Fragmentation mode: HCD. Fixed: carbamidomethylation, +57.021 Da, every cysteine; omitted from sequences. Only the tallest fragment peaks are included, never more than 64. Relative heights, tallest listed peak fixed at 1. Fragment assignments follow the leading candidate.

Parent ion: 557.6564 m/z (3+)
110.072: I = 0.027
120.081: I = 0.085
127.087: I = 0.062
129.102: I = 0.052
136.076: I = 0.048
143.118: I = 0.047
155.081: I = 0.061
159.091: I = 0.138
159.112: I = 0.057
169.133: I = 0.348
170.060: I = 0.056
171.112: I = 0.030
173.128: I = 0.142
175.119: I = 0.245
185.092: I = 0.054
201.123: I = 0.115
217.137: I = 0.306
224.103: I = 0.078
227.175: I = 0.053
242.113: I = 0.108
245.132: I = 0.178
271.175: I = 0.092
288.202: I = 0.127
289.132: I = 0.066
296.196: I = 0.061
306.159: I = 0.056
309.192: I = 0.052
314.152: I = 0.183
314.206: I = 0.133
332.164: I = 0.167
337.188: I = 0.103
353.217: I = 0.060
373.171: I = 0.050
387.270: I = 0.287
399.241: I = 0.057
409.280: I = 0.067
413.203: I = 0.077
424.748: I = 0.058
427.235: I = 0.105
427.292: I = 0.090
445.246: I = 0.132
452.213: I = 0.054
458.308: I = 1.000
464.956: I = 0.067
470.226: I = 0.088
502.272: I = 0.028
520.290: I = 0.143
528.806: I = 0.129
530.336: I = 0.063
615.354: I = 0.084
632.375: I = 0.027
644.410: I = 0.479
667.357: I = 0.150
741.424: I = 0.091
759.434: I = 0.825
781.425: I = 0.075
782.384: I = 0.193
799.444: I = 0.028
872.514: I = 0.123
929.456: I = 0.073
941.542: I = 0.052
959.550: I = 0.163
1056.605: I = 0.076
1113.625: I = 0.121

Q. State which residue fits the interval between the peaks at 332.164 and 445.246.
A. The match is leucine or isoleucine (L/I): gap 113.082, residue mass 113.084.

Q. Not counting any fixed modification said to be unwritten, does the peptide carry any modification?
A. No, there is none to report.

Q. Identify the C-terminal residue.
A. R, that is, arginine.

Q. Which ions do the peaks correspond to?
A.
ion	m/z
y1 +R	175.119
y2 +L	288.202
y3 +V	387.270
y4 +A	458.308
y6 +SV	644.410
y7 +D	759.434
y8 +I	872.514
y9 +S	959.550
y10 +P	1056.605
y10^2	528.806
y11 +G	1113.625
b2 +LM	245.132
b3 +S	332.164
b4 +L	445.246
b6 +LG	615.354
b8 +PS	799.444
y2-NH3	271.175
y7-H2O	741.424
y9-H2O	941.542
y10-NH3^2	520.290
b3-H2O	314.152
b4-H2O	427.235
b8-H2O	781.425
a2	217.137
internal GP-CO	127.087
internal LG-CO	143.118
internal GP	155.081
internal LG	171.112
internal SL-CO	173.128
internal PS	185.092
internal SL	201.123
internal GPS-H2O	224.103
internal LL	227.175
internal GPS	242.113
internal SLL-H2O	296.196
internal SLL	314.206
internal DSVA	373.171
internal PSID	413.203

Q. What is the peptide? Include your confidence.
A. LMSLLGPSIDSVAVLR
Conf.: secure, 99%

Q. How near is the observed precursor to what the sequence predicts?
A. Expected m/z 557.6552; deviation +2.2 ppm.